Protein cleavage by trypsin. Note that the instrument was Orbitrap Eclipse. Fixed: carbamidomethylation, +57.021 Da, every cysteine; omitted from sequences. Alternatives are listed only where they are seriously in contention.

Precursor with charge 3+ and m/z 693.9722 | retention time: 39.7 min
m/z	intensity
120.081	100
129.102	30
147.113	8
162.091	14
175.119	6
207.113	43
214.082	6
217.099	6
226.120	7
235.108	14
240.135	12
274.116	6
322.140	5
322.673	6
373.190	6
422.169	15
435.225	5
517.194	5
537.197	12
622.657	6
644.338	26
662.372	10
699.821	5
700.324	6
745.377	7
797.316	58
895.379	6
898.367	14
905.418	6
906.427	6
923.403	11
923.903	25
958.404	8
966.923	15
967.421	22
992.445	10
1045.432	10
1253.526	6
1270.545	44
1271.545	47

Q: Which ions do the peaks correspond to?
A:
147.113 → y1+
422.169 → y3+
537.197 → y4+
797.316 → y6+
898.367 → y7+
1045.432 → y8+
1270.545 → y10+
699.821 → y11++
923.403 → y16++
966.923 → y17++
235.108 → b2+
129.102 → y1-H2O+
1253.526 → y10-NH3+
217.099 → b2-H2O+
274.116 → b3-H2O+
958.404 → b17-H2O++
207.113 → a2+
226.120 → int. PQ
373.190 → int. PQF
120.081 → imm F
700.324 → y11++ M+1
967.421 → y17++ M+1
1271.545 → y10+ M+1

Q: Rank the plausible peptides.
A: FSGSSSEKPQFTPYDCDK, probability 99%

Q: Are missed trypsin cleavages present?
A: The peptide contains none.

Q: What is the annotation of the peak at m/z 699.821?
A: The ion at m/z 699.821 is y11++, corresponding to the last 11 residues (KPQFTPYDCDK), charge 2+.